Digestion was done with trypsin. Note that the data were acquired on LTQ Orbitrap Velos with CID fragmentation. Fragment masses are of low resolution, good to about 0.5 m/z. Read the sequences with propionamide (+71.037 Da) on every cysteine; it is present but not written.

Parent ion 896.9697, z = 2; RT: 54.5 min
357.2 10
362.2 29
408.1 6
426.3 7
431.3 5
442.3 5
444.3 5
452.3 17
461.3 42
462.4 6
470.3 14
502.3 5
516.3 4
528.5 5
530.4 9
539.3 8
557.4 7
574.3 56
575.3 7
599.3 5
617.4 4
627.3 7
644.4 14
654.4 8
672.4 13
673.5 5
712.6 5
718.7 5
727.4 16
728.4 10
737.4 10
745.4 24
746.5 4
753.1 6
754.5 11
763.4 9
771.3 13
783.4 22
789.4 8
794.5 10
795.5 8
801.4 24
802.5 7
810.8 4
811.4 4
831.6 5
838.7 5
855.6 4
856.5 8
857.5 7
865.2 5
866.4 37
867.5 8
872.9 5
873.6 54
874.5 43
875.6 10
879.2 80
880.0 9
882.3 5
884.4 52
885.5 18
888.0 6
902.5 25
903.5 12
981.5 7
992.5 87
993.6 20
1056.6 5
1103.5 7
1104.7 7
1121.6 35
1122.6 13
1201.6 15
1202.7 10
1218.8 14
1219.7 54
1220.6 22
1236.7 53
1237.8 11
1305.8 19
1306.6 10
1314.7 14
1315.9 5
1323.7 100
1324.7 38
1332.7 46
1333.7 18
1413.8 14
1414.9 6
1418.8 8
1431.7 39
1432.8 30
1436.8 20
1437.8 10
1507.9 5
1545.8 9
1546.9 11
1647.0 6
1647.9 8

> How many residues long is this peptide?
17 residues in total.

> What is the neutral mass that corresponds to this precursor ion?
Neutral mass: 1791.925 Da; formula: (m/z − 1.00728) × 2.

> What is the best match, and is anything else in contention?
ATLALSDETPGYIVNTK - 99%

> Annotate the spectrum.
362.2 -> y3 +NTK; 461.3 -> y4 +V; 574.3 -> y5 +I; 737.4 -> y6 +Y; 794.5 -> y7 +G; 992.5 -> y9 +TP; 1121.6 -> y10 +E; 1236.7 -> y11 +D; 1323.7 -> y12 +S; 1436.8 -> y13 +L; 1507.9 -> y14 +A; 754.5 -> y14^2; 357.2 -> b4; 470.3 -> b5 +L; 672.4 -> b7 +SD; 801.4 -> b8 +E; 902.5 -> b9 +T; 1056.6 -> b11 +PG; 1219.7 -> b12 +Y; 1332.7 -> b13 +I; 1431.7 -> b14 +V; 1545.8 -> b15 +N; 1647.0 -> b16 +T; 444.3 -> y4-NH3; 1103.5 -> y10-H2O; 1305.8 -> y12-H2O; 1418.8 -> y13-H2O; 452.3 -> b5-H2O; 539.3 -> b6-H2O; 654.4 -> b7-H2O; 783.4 -> b8-H2O; 884.4 -> b9-H2O; 981.5 -> b10-H2O; 1201.6 -> b12-H2O; 1314.7 -> b13-H2O; 1413.8 -> b14-H2O; 442.3 -> a5; 644.4 -> a7; 888.0 -> precursor-H2O^2; 462.4 -> y4 iso1; 575.3 -> y5 iso1; 673.5 -> b7 iso1; 802.5 -> b8 iso1; 885.5 -> b9-H2O iso1; 903.5 -> b9 iso1; 993.6 -> y9 iso1; 1122.6 -> y10 iso1; 1202.7 -> b12-H2O iso1; 1220.6 -> b12 iso1; 1237.8 -> y11 iso1; 1315.9 -> b13-H2O iso1; 1324.7 -> y12 iso1; 1333.7 -> b13 iso1; 1414.9 -> b14-H2O iso1; 1432.8 -> b14 iso1; 1437.8 -> y13 iso1

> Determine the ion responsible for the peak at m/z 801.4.
At m/z 801.4: b8, corresponding to the first 8 residues (ATLALSDE), charge 1+.